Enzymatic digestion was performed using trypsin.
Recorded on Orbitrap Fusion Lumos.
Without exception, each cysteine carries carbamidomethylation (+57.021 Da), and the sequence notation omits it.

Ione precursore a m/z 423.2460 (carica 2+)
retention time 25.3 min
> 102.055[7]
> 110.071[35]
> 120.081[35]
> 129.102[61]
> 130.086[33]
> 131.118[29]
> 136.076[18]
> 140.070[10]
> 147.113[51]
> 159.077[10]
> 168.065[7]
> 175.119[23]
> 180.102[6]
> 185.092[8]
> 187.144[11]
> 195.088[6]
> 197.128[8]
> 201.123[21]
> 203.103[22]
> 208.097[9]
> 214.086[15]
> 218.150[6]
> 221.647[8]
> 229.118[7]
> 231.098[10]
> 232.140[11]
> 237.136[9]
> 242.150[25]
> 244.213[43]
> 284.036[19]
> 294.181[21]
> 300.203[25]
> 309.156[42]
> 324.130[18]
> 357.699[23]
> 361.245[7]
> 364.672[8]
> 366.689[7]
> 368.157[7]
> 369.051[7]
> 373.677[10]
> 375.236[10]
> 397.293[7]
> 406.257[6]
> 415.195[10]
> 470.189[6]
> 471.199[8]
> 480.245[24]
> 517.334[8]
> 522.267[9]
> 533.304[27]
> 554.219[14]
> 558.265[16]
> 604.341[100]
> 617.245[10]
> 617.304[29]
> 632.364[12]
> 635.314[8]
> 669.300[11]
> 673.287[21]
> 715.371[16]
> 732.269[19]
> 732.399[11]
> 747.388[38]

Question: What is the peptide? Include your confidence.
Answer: LQASATVR, very strong, 98%

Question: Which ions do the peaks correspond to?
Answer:
y1: 175.119
y3: 375.236
y5: 533.304
y6: 604.341
y7: 732.399
b2: 242.150
y7-NH3: 715.371
y7-H2O++: 357.699

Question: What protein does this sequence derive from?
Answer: HEAT repeat domain containing protein (EHI_078260, C4M541), residues 1038 to 1045.

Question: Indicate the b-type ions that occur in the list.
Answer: b2.

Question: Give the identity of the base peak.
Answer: Identity of m/z 604.341: y6 - the last 6 residues (ASATVR), charge 1+.

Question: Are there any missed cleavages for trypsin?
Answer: No site was missed.